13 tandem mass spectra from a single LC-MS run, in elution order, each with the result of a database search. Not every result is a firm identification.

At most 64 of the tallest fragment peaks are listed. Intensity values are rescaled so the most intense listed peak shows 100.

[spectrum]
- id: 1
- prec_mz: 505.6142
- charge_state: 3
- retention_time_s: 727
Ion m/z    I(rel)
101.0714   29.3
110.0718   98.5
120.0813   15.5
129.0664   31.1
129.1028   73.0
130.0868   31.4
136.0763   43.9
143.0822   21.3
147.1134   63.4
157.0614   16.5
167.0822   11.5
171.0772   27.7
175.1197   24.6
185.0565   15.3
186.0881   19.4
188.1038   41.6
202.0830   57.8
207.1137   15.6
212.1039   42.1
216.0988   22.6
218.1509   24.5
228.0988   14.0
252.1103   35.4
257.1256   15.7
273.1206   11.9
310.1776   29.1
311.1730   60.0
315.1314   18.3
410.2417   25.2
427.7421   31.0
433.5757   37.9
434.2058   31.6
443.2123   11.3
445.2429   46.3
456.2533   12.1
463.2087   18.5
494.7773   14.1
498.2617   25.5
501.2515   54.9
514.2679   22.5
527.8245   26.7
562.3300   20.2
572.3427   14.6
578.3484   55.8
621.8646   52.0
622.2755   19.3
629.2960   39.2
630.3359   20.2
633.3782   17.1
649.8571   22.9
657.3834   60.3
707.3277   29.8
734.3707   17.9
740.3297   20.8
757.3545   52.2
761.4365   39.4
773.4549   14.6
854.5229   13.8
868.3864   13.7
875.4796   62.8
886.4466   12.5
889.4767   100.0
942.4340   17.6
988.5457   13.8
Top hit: SNASTSINQRPIVK, probability 90%
Chemical formula: C63H111N21O22 | Cleavages seen: 6 of 13
Peak identities: 129.1028 y1-H2O, 147.1134 y1, 657.3834 y12^2, 202.0830 b2, 578.3484 y10^2, 757.3545 b8-H2O, 621.8646 y11^2, 130.0868 y1-NH3, 101.0714 imm(Q), 527.8245 y9^2, 185.0565 b2-NH3, 854.5229 y7, 273.1206 b3

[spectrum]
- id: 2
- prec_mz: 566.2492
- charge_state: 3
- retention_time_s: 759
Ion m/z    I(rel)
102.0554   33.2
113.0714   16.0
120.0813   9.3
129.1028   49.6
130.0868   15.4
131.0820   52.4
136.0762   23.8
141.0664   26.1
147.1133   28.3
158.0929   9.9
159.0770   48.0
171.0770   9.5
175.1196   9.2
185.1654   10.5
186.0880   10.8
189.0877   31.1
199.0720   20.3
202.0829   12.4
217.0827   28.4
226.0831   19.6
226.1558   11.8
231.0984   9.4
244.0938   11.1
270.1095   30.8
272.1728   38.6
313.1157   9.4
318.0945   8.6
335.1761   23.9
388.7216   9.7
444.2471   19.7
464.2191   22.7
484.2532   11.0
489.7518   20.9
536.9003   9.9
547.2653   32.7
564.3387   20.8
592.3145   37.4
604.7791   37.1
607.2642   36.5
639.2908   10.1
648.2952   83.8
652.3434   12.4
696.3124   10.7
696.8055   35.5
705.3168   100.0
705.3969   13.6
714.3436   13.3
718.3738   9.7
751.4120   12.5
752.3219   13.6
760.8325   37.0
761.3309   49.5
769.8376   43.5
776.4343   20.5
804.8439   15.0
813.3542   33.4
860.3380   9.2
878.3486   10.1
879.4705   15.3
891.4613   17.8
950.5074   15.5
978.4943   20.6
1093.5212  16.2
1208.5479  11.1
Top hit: ASENSDDSDAIKEGMK, probability 99%
Chemical formula: C66H109N19O31S | Cleavages seen: 14 of 15
Peak identities: 705.3168 y13^2, 648.2952 y12^2, 131.0820 a2, 129.1028 y1-H2O, 761.3309 y14-NH3^2, 159.0770 b2, 769.8376 y14^2, 592.3145 y5, 604.7791 y11^2, 760.8325 y14-H2O^2, 696.8055 y13-NH3^2, 813.3542 y15^2, 102.0554 imm(E), 547.2653 y10^2, 189.0877 SE-CO internal, 270.1095 b3-H2O, 217.0827 SE internal, 147.1133 y1, 141.0664 b2-H2O, 335.1761 y3, 464.2191 y4, 489.7518 y9^2, 978.4943 y9, 776.4343 y7, 199.0720 SE-H2O internal, 226.0831 EN-H2O internal, 891.4613 y8, 1093.5212 y10, 130.0868 y1-NH3, 804.8439 y15-NH3^2, 705.3969 y6, 202.0829 NS internal, 1208.5479 y11, 244.0938 EN internal, 696.3124 y13-H2O^2, 639.2908 y12-H2O^2, 388.7216 y7^2, 318.0945 SDD internal

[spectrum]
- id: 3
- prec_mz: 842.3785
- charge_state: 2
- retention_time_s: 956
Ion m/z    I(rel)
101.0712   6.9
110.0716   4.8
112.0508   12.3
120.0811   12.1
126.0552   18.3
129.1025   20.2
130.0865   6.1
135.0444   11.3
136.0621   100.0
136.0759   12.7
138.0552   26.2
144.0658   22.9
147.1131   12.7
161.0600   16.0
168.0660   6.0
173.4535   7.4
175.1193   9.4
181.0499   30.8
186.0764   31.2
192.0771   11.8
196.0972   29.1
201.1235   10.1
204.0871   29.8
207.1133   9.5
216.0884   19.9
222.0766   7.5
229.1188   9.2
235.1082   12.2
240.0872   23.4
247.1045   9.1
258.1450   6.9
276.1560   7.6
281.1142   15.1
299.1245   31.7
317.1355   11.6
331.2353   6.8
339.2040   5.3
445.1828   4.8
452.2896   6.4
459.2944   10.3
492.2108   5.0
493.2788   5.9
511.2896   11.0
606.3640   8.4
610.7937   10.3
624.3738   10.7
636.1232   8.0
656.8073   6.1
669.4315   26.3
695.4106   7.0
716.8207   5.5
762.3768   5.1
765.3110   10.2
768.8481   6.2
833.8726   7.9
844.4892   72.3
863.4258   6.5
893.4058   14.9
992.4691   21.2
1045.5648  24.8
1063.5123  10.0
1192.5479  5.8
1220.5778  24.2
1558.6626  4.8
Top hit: FSQEEAVKDENMEK, probability 99%
Chemical formula: C70H110N18O28S | Cleavages seen: 9 of 13
Peak identities: 992.4691 y8, 129.1025 y1-H2O, 893.4058 y7, 147.1131 y1, 235.1082 b2, 120.0811 imm(F), 765.3110 y6, 1063.5123 y9, 207.1133 a2, 833.8726 precursor-NH3^2, 276.1560 y2, 258.1450 y2-H2O, 101.0712 imm(Q), 768.8481 y13^2, 130.0865 y1-NH3, 1192.5479 y10, 716.8207 y12-NH3^2, 492.2108 b4

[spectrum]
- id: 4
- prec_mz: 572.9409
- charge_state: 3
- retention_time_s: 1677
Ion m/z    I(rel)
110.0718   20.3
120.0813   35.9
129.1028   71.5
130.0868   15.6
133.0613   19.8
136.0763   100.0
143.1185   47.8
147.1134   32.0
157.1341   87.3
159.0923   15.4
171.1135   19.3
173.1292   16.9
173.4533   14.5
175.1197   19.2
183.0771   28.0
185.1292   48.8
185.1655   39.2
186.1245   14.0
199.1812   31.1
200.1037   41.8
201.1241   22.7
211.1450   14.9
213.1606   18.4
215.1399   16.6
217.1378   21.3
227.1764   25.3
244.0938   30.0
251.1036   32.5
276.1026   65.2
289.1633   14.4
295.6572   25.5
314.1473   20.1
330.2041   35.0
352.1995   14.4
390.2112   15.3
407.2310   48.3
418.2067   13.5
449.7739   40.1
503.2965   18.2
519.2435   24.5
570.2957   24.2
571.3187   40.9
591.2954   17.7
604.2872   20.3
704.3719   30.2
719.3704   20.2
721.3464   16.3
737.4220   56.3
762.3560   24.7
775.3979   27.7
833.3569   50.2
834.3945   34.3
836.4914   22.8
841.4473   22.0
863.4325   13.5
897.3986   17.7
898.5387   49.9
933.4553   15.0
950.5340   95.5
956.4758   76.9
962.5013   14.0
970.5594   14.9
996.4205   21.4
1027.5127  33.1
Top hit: QITHQLYGGDWENR, probability 90%
Chemical formula: C75H109N23O24 | Cleavages seen: 6 of 13
Peak identities: 136.0763 imm(Y), 833.3569 y7, 704.3719 b6-NH3, 295.6572 b5-H2O^2, 996.4205 y8, 110.0718 imm(H), 604.2872 y4, 175.1197 y1, 591.2954 b5-NH3, 159.0923 imm(W), 352.1995 b6-H2O^2, 289.1633 y2, 418.2067 y3

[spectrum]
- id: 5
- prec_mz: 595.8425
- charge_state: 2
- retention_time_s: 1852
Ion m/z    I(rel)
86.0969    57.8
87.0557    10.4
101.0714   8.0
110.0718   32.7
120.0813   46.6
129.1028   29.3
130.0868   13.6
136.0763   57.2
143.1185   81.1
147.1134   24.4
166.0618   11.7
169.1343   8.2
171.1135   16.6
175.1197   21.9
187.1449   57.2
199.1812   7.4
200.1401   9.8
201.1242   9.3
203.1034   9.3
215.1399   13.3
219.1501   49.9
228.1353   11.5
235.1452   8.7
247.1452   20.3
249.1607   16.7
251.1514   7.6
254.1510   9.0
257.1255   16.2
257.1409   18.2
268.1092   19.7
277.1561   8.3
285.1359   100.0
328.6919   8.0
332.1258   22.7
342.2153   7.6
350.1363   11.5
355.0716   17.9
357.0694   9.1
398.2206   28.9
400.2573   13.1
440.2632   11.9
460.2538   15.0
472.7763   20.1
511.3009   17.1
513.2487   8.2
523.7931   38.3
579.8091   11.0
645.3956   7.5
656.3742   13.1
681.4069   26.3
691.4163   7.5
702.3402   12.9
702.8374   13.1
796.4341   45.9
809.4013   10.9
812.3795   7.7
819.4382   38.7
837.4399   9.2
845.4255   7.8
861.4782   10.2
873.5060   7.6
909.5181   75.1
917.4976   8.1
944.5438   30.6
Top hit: FVADIKADLAK, probability 90%
Chemical formula: C55H91N13O16 | Cleavages seen: 4 of 10
Peak identities: 86.0969 imm(L/I), 219.1501 a2, 120.0813 imm(F), 944.5438 y9, 129.1028 y1-H2O, 147.1134 y1, 247.1452 b2, 472.7763 y9^2, 130.0868 y1-NH3, 656.3742 b6-H2O, 200.1401 y2-H2O, 201.1242 y2-NH3, 328.6919 b6-H2O^2, 873.5060 y8, 645.3956 y6

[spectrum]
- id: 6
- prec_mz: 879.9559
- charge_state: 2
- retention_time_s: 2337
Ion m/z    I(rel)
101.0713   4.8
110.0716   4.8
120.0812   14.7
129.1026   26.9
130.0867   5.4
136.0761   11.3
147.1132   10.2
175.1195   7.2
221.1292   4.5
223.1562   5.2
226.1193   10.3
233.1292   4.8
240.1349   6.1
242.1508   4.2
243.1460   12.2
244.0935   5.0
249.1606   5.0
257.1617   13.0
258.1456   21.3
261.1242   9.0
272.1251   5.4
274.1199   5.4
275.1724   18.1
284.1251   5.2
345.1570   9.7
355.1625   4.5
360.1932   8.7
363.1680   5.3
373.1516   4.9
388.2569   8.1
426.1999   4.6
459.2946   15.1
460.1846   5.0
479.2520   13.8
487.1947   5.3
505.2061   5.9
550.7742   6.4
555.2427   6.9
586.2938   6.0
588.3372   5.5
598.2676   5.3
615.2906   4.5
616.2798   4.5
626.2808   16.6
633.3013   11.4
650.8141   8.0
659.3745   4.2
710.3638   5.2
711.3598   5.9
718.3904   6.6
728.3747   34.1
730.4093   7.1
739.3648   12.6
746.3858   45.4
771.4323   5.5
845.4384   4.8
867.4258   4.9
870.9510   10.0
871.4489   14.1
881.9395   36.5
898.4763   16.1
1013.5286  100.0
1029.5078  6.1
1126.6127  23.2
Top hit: EGGFNKLPADAAEAIQK, probability 99%
Chemical formula: C77H123N21O26 | Cleavages seen: 12 of 16
Peak identities: 1013.5286 y10, 746.3858 b7, 728.3747 b7-H2O, 129.1026 y1-H2O, 1126.6127 y11, 258.1456 y2-NH3, 275.1724 y2, 459.2946 y4, 120.0812 imm(F), 871.4489 precursor-NH3^2, 257.1617 y2-H2O, 243.1460 NK internal, 633.3013 b6, 147.1132 y1, 870.9510 precursor-H2O^2, 388.2569 y3, 650.8141 b13^2, 730.4093 y7, 555.2427 PADAAE internal, 718.3904 a7, 550.7742 b11^2, 1029.5078 b10, 586.2938 b12^2, 505.2061 b5, 588.3372 y5, 272.1251 AAE internal, 130.0867 y1-NH3, 487.1947 b5-H2O, 284.1251 PAD internal, 244.0935 b3, 373.1516 b4-H2O, 845.4384 y8, 101.0713 imm(Q), 426.1999 PADAA internal, 355.1625 PADA internal, 615.2906 b6-H2O, 616.2798 b6-NH3, 242.1508 IQ internal, 659.3745 y6

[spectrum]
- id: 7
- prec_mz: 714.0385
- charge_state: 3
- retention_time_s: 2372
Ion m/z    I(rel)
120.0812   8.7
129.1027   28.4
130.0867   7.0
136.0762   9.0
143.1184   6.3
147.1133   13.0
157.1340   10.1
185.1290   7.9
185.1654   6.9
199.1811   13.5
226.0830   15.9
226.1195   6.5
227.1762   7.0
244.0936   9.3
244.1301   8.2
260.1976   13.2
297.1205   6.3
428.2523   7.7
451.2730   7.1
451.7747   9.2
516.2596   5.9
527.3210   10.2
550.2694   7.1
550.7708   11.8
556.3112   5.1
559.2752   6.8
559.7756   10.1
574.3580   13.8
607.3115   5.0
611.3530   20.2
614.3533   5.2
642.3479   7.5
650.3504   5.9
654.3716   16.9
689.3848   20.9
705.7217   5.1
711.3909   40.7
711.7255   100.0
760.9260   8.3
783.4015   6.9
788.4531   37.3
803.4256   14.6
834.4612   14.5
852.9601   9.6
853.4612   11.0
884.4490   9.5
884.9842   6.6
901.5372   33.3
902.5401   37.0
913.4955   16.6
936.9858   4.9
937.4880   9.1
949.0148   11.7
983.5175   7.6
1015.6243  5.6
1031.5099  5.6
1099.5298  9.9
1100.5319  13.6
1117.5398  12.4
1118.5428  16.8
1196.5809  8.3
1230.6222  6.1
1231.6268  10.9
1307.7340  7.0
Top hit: ENAGTFNVPVKVTGDPNGPVK, probability 99%
Chemical formula: C94H150N26O31 | Cleavages seen: 12 of 20
Peak identities: 129.1027 y1-H2O, 611.3530 y6, 654.3716 y13^2, 913.4955 y18^2, 226.0830 b2-H2O, 834.4612 y16^2, 147.1133 y1, 949.0148 y19^2, 884.4490 y9, 244.0936 b2, 120.0812 imm(F), 760.9260 y15^2, 983.5175 y10, 130.0867 y1-NH3, 1307.7340 y13, 783.4015 y8, 884.9842 y17^2, 297.1205 b3-H2O, 556.3112 y11^2

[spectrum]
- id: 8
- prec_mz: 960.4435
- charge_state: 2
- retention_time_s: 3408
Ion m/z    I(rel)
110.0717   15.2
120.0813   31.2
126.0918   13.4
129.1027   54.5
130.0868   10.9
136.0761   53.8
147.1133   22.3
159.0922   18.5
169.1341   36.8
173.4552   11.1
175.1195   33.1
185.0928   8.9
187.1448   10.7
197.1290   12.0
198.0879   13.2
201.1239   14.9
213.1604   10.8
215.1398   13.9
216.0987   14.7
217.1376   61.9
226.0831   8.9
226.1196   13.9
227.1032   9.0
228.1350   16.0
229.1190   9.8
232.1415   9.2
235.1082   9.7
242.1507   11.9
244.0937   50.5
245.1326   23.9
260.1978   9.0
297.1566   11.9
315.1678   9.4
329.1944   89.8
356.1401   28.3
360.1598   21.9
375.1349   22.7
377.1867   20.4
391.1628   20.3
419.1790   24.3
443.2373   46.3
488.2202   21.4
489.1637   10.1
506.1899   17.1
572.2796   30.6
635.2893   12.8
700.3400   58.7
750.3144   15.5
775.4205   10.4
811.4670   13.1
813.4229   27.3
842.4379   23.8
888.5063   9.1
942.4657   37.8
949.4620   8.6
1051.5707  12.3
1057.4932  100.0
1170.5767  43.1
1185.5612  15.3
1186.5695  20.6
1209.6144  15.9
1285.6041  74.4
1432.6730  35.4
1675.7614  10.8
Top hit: IMDQFDIDEIQENPGR, probability 99%
Chemical formula: C81H126N22O30S | Cleavages seen: 14 of 15
Peak identities: 1057.4932 y9, 329.1944 y3, 1285.6041 y11, 217.1376 a2, 700.3400 y6, 244.0937 DQ internal, 443.2373 y4, 1170.5767 y10, 942.4657 y8, 1432.6730 y12, 175.1195 y1, 120.0813 imm(F), 572.2796 y5, 813.4229 y7, 245.1326 b2, 375.1349 MDQ internal, 360.1598 b3, 488.2202 b4, 391.1628 DQF internal, 506.1899 DQFD internal, 750.3144 b6, 201.1239 DI-CO internal, 216.0987 DQ-CO internal, 635.2893 b5, 242.1507 IQ internal, 1675.7614 y14, 229.1190 DI internal, 232.1415 y2

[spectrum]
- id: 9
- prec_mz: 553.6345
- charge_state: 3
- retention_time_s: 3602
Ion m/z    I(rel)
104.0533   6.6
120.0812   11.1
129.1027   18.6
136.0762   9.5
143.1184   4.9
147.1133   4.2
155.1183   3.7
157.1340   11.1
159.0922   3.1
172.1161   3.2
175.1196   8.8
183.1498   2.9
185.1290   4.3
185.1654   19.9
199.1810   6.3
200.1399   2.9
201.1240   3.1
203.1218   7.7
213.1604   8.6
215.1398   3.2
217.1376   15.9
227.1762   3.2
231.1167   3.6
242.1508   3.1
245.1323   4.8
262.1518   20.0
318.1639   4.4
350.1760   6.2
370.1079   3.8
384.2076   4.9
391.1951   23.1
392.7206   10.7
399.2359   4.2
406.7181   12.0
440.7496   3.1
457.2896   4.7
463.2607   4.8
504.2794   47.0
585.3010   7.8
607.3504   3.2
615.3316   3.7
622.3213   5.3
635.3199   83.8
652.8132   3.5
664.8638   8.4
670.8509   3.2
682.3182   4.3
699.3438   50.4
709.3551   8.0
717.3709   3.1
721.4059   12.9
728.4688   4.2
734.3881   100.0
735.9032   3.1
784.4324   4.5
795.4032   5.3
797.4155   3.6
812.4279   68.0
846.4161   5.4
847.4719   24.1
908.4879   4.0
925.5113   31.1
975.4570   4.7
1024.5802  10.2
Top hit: KAGAAGENLLVMLESR, probability 99%
Chemical formula: C70H123N21O23S | Cleavages seen: 11 of 15
Peak identities: 734.3881 y6, 635.3199 y5, 812.4279 b9, 699.3438 b8, 504.2794 y4, 925.5113 b10, 847.4719 y7, 391.1951 y3, 262.1518 y2, 185.1654 LV-CO internal, 217.1376 ML-CO internal, 406.7181 b9^2, 1024.5802 b11, 175.1196 y1, 213.1604 LV internal, 585.3010 b7, 203.1218 VM-CO internal, 104.0533 imm(M), 199.1810 LL-CO internal, 350.1760 b8^2, 622.3213 y11-NH3^2, 795.4032 b9-NH3, 463.2607 b10^2, 245.1323 ML internal, 784.4324 a9, 318.1639 y5^2, 682.3182 b8-NH3, 399.2359 b5, 908.4879 b10-NH3, 231.1167 VM internal, 227.1762 LL internal, 200.1399 b2

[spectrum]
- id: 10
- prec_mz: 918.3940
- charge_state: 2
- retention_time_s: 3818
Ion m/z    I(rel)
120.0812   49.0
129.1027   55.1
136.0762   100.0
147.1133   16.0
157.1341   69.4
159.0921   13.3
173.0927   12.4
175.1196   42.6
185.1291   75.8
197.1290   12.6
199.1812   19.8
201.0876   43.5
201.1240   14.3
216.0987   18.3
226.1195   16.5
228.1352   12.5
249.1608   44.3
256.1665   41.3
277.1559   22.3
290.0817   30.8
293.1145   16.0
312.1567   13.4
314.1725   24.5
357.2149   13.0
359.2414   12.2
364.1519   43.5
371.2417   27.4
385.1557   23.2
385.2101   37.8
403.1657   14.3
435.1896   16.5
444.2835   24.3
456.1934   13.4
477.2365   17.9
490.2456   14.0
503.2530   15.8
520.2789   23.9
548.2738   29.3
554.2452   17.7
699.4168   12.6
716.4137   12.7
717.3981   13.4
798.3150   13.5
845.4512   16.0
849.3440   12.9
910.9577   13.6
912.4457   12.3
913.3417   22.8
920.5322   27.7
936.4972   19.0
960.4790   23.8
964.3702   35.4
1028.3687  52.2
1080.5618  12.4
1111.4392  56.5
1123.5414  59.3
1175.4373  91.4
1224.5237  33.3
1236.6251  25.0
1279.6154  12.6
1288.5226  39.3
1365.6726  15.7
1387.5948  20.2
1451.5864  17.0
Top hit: ALAEYLFDDEDM[Oxidation]MTR, probability 55%; or ALAEYLFDDEDMM[Oxidation]TR, probability 40%
Peak identities for the first candidate: 136.0762 imm(Y), 1175.4373 y9, 185.1291 b2, 157.1341 a2, 1111.4392 y9-CH4SO, 1028.3687 y8, 120.0812 imm(F), 364.1519 AEY internal, 175.1196 y1, 256.1665 b3, 1288.5226 y10, 385.2101 b4, 964.3702 y8-CH4SO, 1224.5237 y10-CH4SO, 548.2738 b5, 314.1725 LAE internal, 520.2789 a5, 913.3417 y7, 1387.5948 y11-CH4SO, 477.2365 LAEY internal, 554.2452 y4, 1451.5864 y11, 490.2456 y4-CH4SO, 798.3150 y6, 357.2149 a4, 849.3440 y7-CH4SO

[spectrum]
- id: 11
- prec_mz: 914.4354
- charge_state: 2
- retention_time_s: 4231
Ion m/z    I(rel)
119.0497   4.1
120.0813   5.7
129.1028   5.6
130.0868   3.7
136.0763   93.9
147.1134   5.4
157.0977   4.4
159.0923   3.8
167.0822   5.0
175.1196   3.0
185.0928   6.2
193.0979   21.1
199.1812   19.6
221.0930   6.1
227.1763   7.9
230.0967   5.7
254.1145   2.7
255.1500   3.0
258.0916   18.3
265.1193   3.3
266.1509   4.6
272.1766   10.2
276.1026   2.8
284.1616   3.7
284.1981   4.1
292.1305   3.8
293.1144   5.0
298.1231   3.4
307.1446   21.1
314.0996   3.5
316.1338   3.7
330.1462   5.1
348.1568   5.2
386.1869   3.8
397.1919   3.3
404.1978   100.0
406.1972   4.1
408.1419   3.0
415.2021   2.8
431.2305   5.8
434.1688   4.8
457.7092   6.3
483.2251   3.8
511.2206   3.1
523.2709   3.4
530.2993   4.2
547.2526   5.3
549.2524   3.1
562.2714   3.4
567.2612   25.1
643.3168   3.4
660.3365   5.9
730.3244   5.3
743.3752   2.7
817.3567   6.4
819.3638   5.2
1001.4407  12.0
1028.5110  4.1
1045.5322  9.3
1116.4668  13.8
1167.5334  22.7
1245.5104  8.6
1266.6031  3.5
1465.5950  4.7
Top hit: MPSVFVPVTDFETAC[Carbamidomethyl]K, probability 90%
Chemical formula: C82H126N18O25S2 | Cleavages seen: 6 of 15
Peak identities: 1167.5334 y10, 307.1446 y2, 120.0813 imm(F), 129.1028 y1-H2O, 147.1134 y1, 316.1338 b3, 130.0868 y1-NH3, 1266.6031 y11, 298.1231 b3-H2O, 562.2714 b5, 397.1919 b4-H2O, 415.2021 b4
Probably co-isolated: IIGFNDLTNGYAGYEDSPSYYPC[Carbamidomethyl]K (3+), giving 227.1763 b2, 284.1981 b3, 404.1978 y3, 567.2612 y4, 660.3365 b6, 730.3244 y5, 817.3567 y6, 1001.4407 y8, 1045.5322 b10, 1116.4668 y9, 1245.5104 y10, 1465.5950 y12

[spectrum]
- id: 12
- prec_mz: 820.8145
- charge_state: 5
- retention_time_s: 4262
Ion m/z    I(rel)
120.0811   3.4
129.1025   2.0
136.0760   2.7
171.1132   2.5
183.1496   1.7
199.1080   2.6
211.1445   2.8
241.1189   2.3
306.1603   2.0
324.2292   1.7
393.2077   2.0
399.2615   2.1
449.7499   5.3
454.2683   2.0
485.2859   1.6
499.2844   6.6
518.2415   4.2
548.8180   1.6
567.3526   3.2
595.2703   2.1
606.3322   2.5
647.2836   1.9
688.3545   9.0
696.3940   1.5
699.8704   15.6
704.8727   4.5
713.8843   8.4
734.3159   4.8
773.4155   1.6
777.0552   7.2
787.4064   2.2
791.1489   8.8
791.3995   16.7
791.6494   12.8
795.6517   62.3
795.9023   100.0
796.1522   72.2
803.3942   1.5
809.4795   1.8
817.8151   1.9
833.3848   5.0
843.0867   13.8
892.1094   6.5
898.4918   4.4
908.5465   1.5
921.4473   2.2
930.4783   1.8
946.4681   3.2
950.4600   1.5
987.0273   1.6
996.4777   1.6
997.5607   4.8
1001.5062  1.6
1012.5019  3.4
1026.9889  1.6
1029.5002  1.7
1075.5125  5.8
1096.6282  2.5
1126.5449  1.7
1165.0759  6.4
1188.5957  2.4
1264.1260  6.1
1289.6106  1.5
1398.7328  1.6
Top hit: VAHSHGVPLVVDNTFPTPINC[Carbamidomethyl]RPFEWGADIVTHSTTK, probability 90%
Chemical formula: C184H279N51O54S | Cleavages seen: 11 of 36
Peak identities: 843.0867 y22^3, 688.3545 b7, 713.8843 b14^2, 777.0552 y20^3, 499.2844 b10^2, 892.1094 y23^3, 1165.0759 y20^2, 1264.1260 y22^2, 449.7499 b9^2, 997.5607 b10, 704.8727 b14-H2O^2, 898.4918 b9, 120.0811 imm(F), 606.3322 b12^2, 1096.6282 b11, 171.1132 b2, 787.4064 b15^2, 393.2077 b8^2, 129.1025 y1-H2O, 548.8180 b11^2, 773.4155 y7

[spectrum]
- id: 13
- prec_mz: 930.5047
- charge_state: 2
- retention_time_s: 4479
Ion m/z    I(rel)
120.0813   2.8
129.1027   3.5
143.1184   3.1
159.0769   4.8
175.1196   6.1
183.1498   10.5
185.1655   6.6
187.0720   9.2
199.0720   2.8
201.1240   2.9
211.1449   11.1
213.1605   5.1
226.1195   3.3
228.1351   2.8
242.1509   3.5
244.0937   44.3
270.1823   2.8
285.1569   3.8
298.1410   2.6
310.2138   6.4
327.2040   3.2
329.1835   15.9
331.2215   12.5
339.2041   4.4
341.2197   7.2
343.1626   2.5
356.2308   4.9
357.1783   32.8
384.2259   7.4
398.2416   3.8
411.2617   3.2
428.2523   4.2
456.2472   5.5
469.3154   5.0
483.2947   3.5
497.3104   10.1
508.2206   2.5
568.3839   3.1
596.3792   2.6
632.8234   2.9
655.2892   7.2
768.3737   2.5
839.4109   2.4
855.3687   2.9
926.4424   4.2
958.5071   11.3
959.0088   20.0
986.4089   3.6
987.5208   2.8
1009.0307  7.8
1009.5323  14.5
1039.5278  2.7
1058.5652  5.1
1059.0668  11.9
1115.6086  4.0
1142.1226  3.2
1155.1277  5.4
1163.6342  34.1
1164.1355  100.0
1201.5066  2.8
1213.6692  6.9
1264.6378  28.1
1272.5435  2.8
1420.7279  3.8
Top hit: IVAGVGVPQLSAIFNC[Carbamidomethyl]SK, probability 99%
Chemical formula: C83H138N22O24S | Cleavages seen: 11 of 17
Peak identities: 1264.6378 y11, 497.3104 b6, 341.2197 b4, 655.2892 y5, 185.1655 a2, 213.1605 b2, 469.3154 a6, 926.4424 y8, 1420.7279 y13, 129.1027 y1-H2O, 568.3839 a7, 632.8234 y11^2, 120.0813 imm(F), 1039.5278 y9, 596.3792 b7, 508.2206 y4, 768.3737 y6, 839.4109 y7

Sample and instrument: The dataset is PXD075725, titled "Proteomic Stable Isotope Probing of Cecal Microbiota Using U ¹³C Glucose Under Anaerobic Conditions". Proteomic stable isotope probing was used to identify active members of mouse cecal microbiota that assimilate carbon from glucose. Cecal microbiota were incubated anaerobically in deoxygenated M9 medium with 100% U-13C glucose, and proteins were analysed by metaproteomics to measure 13C incorporation. Proteins extracted from anaerobic cultures, FASP trypsin digestion (30 kDa filters), desalted; 1 µg peptides on XSelect CSH C18 nanoLC, 90 min gradient, Orbitrap Fusion DDA, HCD MS2 at 30,000 resolution, 5 m/z isolation window. Conditions of this sample: organism: mouse cecal microbiota; treatment: 100% U-13C glucose labelling; medium: deoxygenated M9 medium with 0.3 g/L sodium thioglycolate; setting: anaerobic incubation. Proteins were cut into peptides with trypsin. Mass spectrometer: Orbitrap Fusion Lumos. Fragmentation method: HCD.